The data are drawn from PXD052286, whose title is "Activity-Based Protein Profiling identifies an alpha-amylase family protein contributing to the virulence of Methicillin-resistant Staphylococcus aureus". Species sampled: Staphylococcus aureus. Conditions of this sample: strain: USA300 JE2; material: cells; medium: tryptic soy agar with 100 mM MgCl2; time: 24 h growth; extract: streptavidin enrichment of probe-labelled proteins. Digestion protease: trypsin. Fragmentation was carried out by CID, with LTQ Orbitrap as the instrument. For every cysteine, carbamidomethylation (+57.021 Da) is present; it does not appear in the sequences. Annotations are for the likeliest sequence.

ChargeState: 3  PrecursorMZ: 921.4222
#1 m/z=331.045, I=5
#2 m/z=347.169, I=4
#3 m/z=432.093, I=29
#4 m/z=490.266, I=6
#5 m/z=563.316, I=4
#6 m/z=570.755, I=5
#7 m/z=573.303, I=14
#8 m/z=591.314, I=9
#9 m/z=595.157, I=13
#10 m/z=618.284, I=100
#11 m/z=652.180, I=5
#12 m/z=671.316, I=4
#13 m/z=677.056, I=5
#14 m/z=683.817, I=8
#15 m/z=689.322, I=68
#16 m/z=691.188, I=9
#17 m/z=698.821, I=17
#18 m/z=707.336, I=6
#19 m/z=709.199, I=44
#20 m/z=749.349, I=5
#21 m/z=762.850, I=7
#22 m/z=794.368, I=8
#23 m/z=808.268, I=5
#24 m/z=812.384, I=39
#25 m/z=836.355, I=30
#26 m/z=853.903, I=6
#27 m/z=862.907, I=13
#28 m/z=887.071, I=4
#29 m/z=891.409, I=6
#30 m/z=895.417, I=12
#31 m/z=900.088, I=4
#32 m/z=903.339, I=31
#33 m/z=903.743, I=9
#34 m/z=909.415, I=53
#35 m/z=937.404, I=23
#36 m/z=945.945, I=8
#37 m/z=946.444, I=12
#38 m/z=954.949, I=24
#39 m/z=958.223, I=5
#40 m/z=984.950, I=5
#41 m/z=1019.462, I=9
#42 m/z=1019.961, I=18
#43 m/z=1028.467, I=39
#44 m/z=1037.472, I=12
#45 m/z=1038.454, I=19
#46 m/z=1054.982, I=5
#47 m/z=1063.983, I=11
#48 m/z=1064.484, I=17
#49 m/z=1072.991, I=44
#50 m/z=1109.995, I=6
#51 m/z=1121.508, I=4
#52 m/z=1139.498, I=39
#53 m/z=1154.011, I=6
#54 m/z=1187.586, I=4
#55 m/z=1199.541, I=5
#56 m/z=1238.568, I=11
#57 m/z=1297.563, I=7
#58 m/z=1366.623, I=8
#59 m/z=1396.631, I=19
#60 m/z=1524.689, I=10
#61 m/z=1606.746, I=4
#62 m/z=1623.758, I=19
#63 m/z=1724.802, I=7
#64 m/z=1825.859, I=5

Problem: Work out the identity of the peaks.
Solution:
y3 +N(deam)GR	347.169
y6 +PSS	618.284
y7 +A	689.322
y8 +M(ox)	836.355
y9 +T	937.404
y10 +T	1038.454
y11 +T	1139.498
y12 +V	1238.568
y13 +Q	1366.623
y13 2+	683.817
y19 2+	984.950
y20 2+ +S	1028.467
y21 2+ +Y	1109.995
b8	707.336
b9 +S	794.368
b10 +T	895.417
b14	1297.563
b15 +V	1396.631
b16 +Q	1524.689
b17 +V	1623.758
b18 +T	1724.802
b19 +T	1825.859
y7-H2O	671.316
y20-H2O 2+	1019.462
y20-NH3 2+	1019.961
b17-NH3	1606.746
parent-CH4SO 3+	900.088

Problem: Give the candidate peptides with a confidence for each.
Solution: TGGLGASYSTSSNNVQVTTTM(ox)APSSN(deam)GR
Reliability: strong

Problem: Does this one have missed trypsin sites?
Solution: The peptide contains none.

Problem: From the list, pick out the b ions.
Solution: b8, b9, b10, b14, b15, b16, b17, b18 and b19.

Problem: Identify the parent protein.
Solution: Staphylococcal secretory antigen ssaA2 (ssaA2, Q99RX4), residues 126 to 153.

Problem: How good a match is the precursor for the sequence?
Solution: m/z calculated: 921.4226. Resulting error: -0.5 ppm.